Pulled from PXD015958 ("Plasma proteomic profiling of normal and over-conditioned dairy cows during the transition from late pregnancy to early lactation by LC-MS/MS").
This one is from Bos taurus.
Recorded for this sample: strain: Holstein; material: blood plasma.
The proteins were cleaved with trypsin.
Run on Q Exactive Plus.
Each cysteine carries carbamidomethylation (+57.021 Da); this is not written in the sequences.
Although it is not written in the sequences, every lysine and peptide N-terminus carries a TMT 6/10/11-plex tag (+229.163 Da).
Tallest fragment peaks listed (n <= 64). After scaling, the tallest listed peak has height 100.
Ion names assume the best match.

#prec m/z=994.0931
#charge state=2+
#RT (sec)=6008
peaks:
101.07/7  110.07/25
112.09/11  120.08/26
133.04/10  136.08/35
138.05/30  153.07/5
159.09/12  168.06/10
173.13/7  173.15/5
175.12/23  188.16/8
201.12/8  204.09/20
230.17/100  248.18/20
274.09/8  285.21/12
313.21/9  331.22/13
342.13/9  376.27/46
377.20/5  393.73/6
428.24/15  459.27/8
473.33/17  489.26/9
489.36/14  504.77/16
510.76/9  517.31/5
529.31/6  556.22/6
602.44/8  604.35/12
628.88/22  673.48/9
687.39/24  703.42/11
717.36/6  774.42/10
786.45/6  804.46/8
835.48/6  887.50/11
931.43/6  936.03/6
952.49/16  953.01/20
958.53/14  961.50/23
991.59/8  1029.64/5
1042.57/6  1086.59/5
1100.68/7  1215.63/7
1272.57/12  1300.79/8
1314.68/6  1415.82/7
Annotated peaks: 376.27: y1 | 489.36: y2 | 602.44: y3 | 673.48: y4 | 1029.64: y7 | 1100.68: y8 | 1300.79: y10 | 1415.82: y11 | 331.22: b1 | 459.27: b2 | 687.39: b4 | 774.42: b5 | 887.50: b6 | 958.53: b7 | 1086.59: b8 | 1215.63: b9 | 101.07: imm(Q) | 230.17: whole tag
Likeliest peptide: TQLDSLAQEVALLK
Estimated probability: 99%
Close rivals: none found
Error: -2.5 ppm; Explained intensity: 35%; Bond coverage: 13 of 13; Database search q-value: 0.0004; From protein: Tetranectin (CLEC3B, Q2KIS7); Protein positions: 49-62; Precursor neutral mass: 1986.172 Da